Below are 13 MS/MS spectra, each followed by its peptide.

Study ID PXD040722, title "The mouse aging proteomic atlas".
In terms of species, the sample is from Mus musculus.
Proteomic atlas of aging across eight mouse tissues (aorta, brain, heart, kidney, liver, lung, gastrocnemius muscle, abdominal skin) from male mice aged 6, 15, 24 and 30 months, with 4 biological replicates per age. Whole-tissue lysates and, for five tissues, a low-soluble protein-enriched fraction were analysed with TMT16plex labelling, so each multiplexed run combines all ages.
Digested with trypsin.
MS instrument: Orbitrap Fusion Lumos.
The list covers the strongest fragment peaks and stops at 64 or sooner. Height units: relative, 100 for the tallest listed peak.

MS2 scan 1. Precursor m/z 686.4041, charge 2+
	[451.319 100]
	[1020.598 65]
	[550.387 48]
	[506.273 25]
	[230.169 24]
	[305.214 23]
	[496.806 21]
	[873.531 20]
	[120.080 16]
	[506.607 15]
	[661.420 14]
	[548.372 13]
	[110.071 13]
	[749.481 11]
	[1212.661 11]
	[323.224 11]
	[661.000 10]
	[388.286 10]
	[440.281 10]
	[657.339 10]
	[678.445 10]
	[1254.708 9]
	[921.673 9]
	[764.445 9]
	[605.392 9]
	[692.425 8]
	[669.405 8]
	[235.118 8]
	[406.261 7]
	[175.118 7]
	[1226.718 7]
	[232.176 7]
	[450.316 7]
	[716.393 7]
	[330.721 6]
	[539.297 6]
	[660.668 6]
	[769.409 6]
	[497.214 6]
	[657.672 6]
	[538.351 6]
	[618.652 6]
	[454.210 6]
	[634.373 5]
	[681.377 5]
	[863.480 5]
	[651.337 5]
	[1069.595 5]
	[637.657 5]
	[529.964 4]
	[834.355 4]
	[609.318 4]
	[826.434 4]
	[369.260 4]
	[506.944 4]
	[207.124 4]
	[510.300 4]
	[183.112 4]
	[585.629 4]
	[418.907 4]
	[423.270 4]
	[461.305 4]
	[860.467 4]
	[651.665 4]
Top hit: [+304.2071]-C[+45.9877]LLSGPK[+304.2071] 0.90
From protein: GPI-anchor transamidase component PIGS (Pigs, Q6PD26)
Assignments:
451.319	y1
548.372	y2
605.392	y3
692.425	y4
454.210	b1
539.297	a2
305.214	tag ion

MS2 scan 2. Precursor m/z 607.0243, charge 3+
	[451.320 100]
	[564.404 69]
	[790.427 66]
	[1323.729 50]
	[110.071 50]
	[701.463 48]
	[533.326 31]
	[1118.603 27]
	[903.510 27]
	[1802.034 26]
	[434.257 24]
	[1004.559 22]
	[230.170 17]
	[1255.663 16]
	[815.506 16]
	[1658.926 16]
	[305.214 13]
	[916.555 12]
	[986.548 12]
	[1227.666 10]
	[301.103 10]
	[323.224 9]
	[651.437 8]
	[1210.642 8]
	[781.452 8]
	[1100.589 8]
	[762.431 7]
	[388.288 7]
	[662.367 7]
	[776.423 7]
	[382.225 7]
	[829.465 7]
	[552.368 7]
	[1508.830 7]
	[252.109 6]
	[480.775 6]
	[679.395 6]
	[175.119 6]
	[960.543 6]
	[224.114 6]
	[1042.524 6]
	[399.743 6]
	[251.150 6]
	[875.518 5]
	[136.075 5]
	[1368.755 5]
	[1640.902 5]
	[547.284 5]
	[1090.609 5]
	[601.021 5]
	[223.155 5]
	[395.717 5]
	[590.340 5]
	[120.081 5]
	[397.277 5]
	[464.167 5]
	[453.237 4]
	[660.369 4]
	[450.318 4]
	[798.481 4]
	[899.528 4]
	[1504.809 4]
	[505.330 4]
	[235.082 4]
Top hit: (tmtpro)-EVEQLTNHLK(tmtpro) 0.99
Chemical formula: C68[13C]14H137N17[15N]4O24
Precursor mass error: +0.8 ppm
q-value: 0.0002
From protein: A-kinase anchor protein 9 (Akap9, Q70FJ1)
Assignments:
451.320	y1
564.404	y2
701.463	y3
815.506	y4
916.555	y5
434.257	b1
533.326	b2
662.367	b3
790.427	b4
903.510	b5
1004.559	b6
1118.603	b7
1255.663	b8
1368.755	b9
798.481	y4-NH3
399.743	y4-NH3^2
899.528	y5-NH3
986.548	b6-H2O
1100.589	b7-H2O
505.330	a2
762.431	a4
875.518	a5
1090.609	a7
1227.666	a8
601.021	precursor-H2O^3
223.155	int HL-CO
224.114	int NH-CO
251.150	int HL
252.109	int NH
110.071	immonium H
305.214	tag ion

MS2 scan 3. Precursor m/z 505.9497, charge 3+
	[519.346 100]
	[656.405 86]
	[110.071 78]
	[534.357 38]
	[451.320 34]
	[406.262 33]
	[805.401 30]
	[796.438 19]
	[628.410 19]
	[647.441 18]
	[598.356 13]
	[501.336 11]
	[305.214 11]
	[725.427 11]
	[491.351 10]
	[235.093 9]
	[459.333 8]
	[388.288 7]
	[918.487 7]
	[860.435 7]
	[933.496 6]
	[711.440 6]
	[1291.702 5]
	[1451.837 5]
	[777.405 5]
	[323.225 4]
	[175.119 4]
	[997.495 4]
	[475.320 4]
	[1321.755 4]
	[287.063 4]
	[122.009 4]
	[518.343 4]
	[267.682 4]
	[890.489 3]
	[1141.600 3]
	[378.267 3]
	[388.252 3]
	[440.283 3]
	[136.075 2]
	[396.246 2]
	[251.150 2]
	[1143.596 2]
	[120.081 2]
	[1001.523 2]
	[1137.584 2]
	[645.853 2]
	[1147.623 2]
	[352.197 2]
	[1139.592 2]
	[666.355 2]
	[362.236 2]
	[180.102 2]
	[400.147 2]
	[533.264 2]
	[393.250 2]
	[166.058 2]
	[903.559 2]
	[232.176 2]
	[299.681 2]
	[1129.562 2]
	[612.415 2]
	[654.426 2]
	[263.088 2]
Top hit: [+304.2071]-TLHC[+45.9877]LM[+15.9949]K[+304.2071] 0.90
From protein: Golgi apparatus protein 1 (Glg1, Q61543)
Assignments:
451.320	y1
598.356	y2
299.681	y2^2
711.440	y3
860.435	y4
997.495	y5
406.262	b1
519.346	b2
656.405	b3
805.401	b4
918.487	b5
533.264	b6^2
534.357	y2-CH4SO
267.682	y2-CH4SO^2
647.441	y3-CH4SO
796.438	y4-CH4SO
933.496	y5-CH4SO
501.336	b2-H2O
1001.523	b6-CH4SO
378.267	a1
491.351	a2
628.410	a3
777.405	a4
890.489	a5
235.093	int C[+45.9877]L-CO
251.150	int LH
263.088	int C[+45.9877]L
287.063	int HC[+45.9877]
400.147	int LHC[+45.9877]
110.071	immonium H
305.214	tag ion

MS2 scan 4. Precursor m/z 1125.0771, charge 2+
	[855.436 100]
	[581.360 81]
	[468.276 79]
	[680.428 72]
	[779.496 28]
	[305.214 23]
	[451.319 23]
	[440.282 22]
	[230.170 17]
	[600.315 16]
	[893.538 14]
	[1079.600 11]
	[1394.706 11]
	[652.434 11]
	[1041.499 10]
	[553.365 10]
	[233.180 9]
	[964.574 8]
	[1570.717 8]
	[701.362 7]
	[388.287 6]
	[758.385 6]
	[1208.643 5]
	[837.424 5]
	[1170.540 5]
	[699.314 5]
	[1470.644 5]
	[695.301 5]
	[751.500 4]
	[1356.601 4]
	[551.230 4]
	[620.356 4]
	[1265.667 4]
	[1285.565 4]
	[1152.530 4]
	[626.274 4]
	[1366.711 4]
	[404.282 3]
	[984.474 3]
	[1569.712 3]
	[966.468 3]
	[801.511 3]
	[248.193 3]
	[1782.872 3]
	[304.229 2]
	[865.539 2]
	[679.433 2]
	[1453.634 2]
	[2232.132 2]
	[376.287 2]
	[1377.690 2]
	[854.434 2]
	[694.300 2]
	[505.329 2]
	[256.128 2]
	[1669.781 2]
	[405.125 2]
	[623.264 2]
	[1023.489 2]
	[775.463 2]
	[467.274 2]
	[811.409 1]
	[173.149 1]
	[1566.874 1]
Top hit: [+304.2071]-YLVVNADEGEPGTC[+45.9877]K[+304.2071] 0.90
From protein: NADH dehydrogenase [ubiquinone] flavoprotein 1, mitochondrial (Ndufv1, Q91YT0)
Assignments:
451.319	y1
600.315	y2
701.362	y3
758.385	y4
855.436	y5
984.474	y6
1041.499	y7
1170.540	y8
1285.565	y9
1356.601	y10
1470.644	y11
1569.712	y12
468.276	b1
581.360	b2
680.428	b3
779.496	b4
893.538	b5
964.574	b6
1079.600	b7
1208.643	b8
1265.667	b9
1394.706	b10
837.424	y5-H2O
966.468	y6-H2O
1023.489	y7-H2O
1152.530	y8-H2O
1377.690	b10-NH3
440.282	a1
553.365	a2
652.434	a3
751.500	a4
865.539	a5
1366.711	a10
256.128	int PGT
405.125	int PGTC[+45.9877]
305.214	tag ion

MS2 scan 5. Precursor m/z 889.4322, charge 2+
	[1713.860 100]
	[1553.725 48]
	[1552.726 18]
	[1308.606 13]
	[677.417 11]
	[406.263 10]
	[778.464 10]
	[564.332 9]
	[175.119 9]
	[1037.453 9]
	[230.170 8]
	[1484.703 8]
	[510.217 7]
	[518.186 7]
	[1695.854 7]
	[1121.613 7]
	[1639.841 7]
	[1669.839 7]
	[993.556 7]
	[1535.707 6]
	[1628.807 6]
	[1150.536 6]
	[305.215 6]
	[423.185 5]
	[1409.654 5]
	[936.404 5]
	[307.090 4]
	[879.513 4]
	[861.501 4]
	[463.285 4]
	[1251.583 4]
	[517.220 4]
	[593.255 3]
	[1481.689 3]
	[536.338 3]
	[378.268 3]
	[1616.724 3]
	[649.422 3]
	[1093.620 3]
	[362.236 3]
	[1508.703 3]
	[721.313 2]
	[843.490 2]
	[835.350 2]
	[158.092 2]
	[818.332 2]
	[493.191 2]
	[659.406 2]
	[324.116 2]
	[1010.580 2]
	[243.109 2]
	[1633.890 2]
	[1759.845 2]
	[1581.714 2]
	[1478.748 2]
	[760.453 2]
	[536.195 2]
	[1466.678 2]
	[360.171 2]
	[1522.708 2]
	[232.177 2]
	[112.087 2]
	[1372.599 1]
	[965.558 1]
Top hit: [+304.2071]-TGTLTTNQM[+15.9949]SVC[+45.9877]R 0.90
Assignments:
175.119	y1
324.116	y2
423.185	y3
510.217	y4
1372.599	y12
406.263	b1
463.285	b2
564.332	b3
677.417	b4
778.464	b5
879.513	b6
993.556	b7
1121.613	b8
158.092	y1-NH3
307.090	y2-NH3
493.191	y4-NH3
593.255	y5-CH4SO
721.313	y6-CH4SO
835.350	y7-CH4SO
936.404	y8-CH4SO
1037.453	y9-CH4SO
1150.536	y10-CH4SO
1251.583	y11-CH4SO
1308.606	y12-CH4SO
659.406	b4-H2O
760.453	b5-H2O
861.501	b6-H2O
378.268	a1
536.338	a3
649.422	a4
965.558	a7
1093.620	a8
112.087	immonium R-NH3
305.215	tag ion

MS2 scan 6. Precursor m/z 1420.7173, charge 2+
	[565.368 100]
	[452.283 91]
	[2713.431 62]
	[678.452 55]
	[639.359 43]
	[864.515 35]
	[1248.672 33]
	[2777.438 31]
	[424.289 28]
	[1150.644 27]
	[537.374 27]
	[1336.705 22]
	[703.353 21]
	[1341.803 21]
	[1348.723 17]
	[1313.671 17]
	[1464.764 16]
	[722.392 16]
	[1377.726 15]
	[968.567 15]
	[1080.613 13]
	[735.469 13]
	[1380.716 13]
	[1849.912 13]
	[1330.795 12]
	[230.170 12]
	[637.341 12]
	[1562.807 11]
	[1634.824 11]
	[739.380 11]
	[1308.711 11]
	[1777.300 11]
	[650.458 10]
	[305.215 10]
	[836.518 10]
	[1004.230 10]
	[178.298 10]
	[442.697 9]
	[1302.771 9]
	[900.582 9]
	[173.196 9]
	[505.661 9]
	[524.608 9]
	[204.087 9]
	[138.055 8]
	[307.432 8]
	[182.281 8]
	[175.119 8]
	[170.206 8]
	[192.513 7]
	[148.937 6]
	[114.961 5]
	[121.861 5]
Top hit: (tmtpro)-FIIGESQAGEQPTQTVM(ox)PGQVM(ox)R 0.90
Chemical formula: C115[13C]7H199N31[15N]2O40S2
Precursor mass error: +1.1 ppm
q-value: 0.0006
From protein: Gephyrin (Gphn, Q8BUV3)
Assignments:
175.119	y1
703.353	y6
452.283	b1
565.368	b2
678.452	b3
735.469	b4
864.515	b5
1150.644	b8
1336.705	b10
1464.764	b11
639.359	y6-CH4SO
424.289	a1
537.374	a2
650.458	a3
836.518	a5
1308.711	a10
305.215	tag ion

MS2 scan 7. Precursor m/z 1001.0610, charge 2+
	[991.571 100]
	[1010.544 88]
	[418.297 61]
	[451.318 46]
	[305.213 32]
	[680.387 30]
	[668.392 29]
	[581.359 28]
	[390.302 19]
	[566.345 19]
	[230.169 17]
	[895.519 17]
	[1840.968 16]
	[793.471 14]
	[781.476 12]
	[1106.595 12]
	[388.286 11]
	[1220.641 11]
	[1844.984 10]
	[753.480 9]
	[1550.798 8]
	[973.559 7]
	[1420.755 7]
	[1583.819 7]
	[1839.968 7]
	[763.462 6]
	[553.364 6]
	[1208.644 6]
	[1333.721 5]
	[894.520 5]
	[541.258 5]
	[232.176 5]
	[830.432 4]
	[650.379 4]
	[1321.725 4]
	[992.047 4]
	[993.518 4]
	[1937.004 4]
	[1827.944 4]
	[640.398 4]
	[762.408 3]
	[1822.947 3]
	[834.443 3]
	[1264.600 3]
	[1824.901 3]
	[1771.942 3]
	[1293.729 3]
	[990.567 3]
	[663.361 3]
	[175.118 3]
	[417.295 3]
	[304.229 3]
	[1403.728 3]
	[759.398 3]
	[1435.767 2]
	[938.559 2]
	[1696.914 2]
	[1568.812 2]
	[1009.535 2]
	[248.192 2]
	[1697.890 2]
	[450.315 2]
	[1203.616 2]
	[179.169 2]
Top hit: (tmtpro)-LYSLNDPTLNDK(tmtpro) 0.99
Chemical formula: C77[13C]14H147N17[15N]4O28
Precursor mass error: -0.1 ppm
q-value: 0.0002
From protein: Popeye domain-containing protein 1 (Popdc1, Q9ES83)
Assignments:
451.318	y1
566.345	y2
680.387	y3
793.471	y4
894.520	y5
991.571	y6
1106.595	y7
1220.641	y8
1333.721	y9
1420.755	y10
1583.819	y11
418.297	b1
581.359	b2
668.392	b3
781.476	b4
895.519	b5
1010.544	b6
1208.644	b8
1321.725	b9
1435.767	b10
1550.798	b11
663.361	y3-NH3
973.559	y6-H2O
1203.616	y8-NH3
1403.728	y10-NH3
650.379	b3-H2O
763.462	b4-H2O
993.518	b6-NH3
390.302	a1
553.364	a2
640.398	a3
753.480	a4
1293.729	a9
992.047	precursor-H2O^2
541.258	int PTLND
305.213	tag ion

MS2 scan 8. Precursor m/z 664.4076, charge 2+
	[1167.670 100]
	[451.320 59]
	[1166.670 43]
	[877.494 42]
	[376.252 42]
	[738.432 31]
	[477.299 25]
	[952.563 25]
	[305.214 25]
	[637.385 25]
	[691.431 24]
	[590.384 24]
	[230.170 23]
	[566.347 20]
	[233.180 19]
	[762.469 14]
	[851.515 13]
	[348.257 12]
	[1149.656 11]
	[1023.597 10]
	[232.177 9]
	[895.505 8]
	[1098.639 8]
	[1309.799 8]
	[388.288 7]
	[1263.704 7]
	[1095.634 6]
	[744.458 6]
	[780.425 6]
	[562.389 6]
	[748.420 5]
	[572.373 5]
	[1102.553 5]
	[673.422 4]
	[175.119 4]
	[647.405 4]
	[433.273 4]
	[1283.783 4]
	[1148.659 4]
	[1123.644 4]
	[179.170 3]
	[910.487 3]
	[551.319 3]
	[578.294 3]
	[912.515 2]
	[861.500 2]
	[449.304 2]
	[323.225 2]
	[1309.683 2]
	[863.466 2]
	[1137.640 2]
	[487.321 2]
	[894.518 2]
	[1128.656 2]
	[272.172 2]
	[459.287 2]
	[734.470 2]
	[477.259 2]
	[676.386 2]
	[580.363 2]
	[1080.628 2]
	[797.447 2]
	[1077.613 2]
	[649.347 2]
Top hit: (tmtpro)-ATLTADK(tmtpro) 0.90 or (tmtpro)-ATITADK(tmtpro) 0.05
The I/L forms fit the peaks equally well.
Chemical formula: C46[13C]14H104N10[15N]4O18
Precursor mass error: +0.2 ppm
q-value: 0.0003
Assignments (first sequence):
451.320	y1
566.347	y2
637.385	y3
738.432	y4
851.515	y5
952.563	y6
376.252	b1
477.299	b2
590.384	b3
691.431	b4
762.469	b5
877.494	b6
459.287	b2-H2O
572.373	b3-H2O
673.422	b4-H2O
744.458	b5-H2O
348.257	a1
449.304	a2
562.389	a3
734.470	a5
305.214	tag ion

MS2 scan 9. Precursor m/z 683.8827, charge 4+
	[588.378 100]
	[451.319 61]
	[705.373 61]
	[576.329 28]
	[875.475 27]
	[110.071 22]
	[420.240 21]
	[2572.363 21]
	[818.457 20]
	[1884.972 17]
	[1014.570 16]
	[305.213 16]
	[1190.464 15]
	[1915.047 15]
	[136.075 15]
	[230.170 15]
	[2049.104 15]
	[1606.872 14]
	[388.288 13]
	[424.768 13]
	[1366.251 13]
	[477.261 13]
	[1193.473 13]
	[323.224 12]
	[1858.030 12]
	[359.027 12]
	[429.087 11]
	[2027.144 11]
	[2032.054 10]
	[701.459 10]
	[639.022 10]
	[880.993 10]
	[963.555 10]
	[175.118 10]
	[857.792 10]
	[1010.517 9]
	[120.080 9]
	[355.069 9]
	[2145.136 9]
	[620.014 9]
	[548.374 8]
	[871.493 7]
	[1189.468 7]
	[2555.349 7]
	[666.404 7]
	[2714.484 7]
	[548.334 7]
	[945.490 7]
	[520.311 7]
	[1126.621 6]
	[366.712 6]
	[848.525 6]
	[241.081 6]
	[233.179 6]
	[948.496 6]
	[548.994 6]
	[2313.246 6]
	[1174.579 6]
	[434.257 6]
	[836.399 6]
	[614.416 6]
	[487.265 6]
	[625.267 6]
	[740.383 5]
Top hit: (tmtpro)-DGVELGPSDK(tmtpro)YDFLHK(tmtpro) 0.99
Chemical formula: C106[13C]21H197N23[15N]6O36
Precursor mass error: +0.5 ppm
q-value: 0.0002
From protein: Obscurin (Obscn, A2AAJ9)
Assignments:
451.319	y1
588.378	y2
701.459	y3
848.525	y4
424.768	y4^2
963.555	y5
1126.621	y6
520.311	y7^3
880.993	y9^2
1858.030	y10
620.014	y10^3
1915.047	y11
639.022	y11^3
1014.570	y12^2
2313.246	y15
420.240	b1
477.261	b2
576.329	b3
705.373	b4
818.457	b5
875.475	b6
1174.579	b9
1606.872	b10
1884.972	b12
2032.054	b13
2145.136	b14
548.334	a3
110.071	immonium H
120.080	immonium F
136.075	immonium Y
305.213	tag ion

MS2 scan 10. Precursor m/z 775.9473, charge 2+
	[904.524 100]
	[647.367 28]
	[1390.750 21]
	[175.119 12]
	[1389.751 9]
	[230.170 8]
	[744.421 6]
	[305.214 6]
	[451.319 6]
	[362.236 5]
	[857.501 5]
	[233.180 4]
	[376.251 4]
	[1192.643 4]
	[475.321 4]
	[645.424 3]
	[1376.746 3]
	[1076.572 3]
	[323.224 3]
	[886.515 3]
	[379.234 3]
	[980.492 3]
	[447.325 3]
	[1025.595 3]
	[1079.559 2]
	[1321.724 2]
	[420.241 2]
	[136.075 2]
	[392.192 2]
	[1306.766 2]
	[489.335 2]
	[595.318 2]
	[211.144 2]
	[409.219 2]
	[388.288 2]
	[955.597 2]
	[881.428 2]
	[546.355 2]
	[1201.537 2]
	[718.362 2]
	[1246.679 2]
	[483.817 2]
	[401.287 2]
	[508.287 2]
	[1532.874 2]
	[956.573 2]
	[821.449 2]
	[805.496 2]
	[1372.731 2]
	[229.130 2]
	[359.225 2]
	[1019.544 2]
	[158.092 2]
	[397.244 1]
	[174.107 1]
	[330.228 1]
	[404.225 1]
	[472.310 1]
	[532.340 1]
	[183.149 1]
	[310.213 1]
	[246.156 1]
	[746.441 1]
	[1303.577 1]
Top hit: (tmtpro)-GIGDPLVSVYAR 0.99
Chemical formula: C64[13C]7H116N16[15N]2O20
Precursor mass error: +0.8 ppm
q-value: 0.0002
From protein: VPS35 endosomal protein-sorting factor-like (Vps35l, Q8BWQ6)
Assignments:
175.119	y1
246.156	y2
409.219	y3
508.287	y4
595.318	y5
904.524	y8
1019.544	y9
1076.572	y10
362.236	b1
475.321	b2
532.340	b3
647.367	b4
744.421	b5
857.501	b6
956.573	b7
158.092	y1-NH3
229.130	y2-NH3
392.192	y3-NH3
886.515	y8-H2O
1025.595	b8-H2O
447.325	a2
183.149	int PL-CO
211.144	int PL
310.213	int PLV
397.244	int PLVS
136.075	immonium Y
305.214	tag ion

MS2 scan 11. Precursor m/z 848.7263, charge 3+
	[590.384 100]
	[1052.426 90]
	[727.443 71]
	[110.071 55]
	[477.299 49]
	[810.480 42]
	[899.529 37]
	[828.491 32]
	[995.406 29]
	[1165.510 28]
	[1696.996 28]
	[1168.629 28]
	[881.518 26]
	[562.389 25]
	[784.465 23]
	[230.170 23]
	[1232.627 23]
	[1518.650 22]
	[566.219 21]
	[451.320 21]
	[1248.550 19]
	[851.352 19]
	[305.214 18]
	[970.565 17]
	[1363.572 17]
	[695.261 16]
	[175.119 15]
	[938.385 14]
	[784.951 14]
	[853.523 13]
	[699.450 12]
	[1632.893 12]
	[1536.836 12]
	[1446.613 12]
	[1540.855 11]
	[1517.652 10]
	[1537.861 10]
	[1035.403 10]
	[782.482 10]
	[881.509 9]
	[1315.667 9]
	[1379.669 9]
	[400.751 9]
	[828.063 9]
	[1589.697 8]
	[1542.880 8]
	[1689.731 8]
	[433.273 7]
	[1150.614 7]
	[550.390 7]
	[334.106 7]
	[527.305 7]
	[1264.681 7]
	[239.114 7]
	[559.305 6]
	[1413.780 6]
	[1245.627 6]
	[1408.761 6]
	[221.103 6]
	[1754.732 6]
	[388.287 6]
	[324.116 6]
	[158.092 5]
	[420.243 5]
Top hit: [+304.2071]-TAIHTAAM[+15.9949]DM[+15.9949]LGGSGVENQC[+45.9877]R 0.90
Assignments:
175.119	y1
324.116	y2
566.219	y4
695.261	y5
851.352	y7
938.385	y8
995.406	y9
1052.426	y10
1165.510	y11
477.299	b2
590.384	b3
727.443	b4
828.491	b5
899.529	b6
970.565	b7
559.305	b8^2
1232.627	b9
1379.669	b10
158.092	y1-NH3
1035.403	y10-NH3
1248.550	y12-CH4SO
1363.572	y13-CH4SO
810.480	b5-H2O
881.518	b6-H2O
1168.629	b9-CH4SO
1315.667	b10-CH4SO
562.389	a3
699.450	a4
221.103	int HT-H2O
239.114	int HT
334.106	int AM[+15.9949]D
110.071	immonium H
305.214	tag ion

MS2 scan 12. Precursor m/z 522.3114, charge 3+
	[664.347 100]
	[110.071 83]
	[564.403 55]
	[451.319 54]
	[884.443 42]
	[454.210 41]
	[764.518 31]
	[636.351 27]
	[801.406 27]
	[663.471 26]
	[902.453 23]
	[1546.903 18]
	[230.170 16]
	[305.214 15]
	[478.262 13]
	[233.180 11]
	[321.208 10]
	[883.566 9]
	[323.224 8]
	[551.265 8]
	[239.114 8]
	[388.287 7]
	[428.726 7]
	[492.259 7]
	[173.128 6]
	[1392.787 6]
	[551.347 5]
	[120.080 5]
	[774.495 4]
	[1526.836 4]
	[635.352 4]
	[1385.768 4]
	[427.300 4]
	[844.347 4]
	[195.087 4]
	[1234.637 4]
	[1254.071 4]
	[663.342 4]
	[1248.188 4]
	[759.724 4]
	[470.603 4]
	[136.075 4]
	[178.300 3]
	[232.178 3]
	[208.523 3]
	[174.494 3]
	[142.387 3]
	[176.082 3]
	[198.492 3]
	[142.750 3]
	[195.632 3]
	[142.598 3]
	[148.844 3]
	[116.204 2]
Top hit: [+304.2071]-C[+45.9877]PLHTVLK[+304.2071] 0.90
Assignments:
451.319	y1
564.403	y2
663.471	y3
764.518	y4
454.210	b1
551.265	b2
664.347	b3
801.406	b4
902.453	b5
883.566	y5-H2O
884.443	b5-H2O
492.259	b6-H2O^2
636.351	a3
239.114	int HT
110.071	immonium H
305.214	tag ion

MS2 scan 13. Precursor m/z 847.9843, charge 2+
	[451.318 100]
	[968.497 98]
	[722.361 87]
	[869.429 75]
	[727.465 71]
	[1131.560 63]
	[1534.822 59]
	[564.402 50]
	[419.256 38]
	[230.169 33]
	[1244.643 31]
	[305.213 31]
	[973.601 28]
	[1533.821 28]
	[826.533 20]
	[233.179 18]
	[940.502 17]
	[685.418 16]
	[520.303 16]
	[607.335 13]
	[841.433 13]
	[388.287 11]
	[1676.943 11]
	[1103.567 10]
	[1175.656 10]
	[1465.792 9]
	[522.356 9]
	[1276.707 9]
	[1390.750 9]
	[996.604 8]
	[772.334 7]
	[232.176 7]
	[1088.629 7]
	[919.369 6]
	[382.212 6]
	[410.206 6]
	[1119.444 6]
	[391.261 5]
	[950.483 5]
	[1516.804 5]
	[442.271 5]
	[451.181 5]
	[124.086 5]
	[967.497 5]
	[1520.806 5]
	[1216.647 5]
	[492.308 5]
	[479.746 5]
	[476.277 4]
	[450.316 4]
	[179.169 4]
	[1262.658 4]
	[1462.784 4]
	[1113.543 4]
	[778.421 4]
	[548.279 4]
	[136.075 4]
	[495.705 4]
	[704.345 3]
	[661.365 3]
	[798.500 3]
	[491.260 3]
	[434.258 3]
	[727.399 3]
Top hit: (tmtpro)-NTSDFVYLK(tmtpro) 0.99
Chemical formula: C66[13C]14H125N13[15N]4O22
Precursor mass error: +0.3 ppm
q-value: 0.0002
From protein: Disks large homolog 1 (Dlg1, Q811D0)
Assignments:
451.318	y1
564.402	y2
727.465	y3
826.533	y4
973.601	y5
1088.629	y6
1175.656	y7
1276.707	y8
419.256	b1
520.303	b2
607.335	b3
722.361	b4
869.429	b5
968.497	b6
1131.560	b7
1244.643	b8
704.345	b4-H2O
950.483	b6-H2O
1113.543	b7-H2O
391.261	a1
492.308	a2
841.433	a5
940.502	a6
1103.567	a7
1216.647	a8
410.206	int FVY
451.181	int TSDF
136.075	immonium Y
305.213	tag ion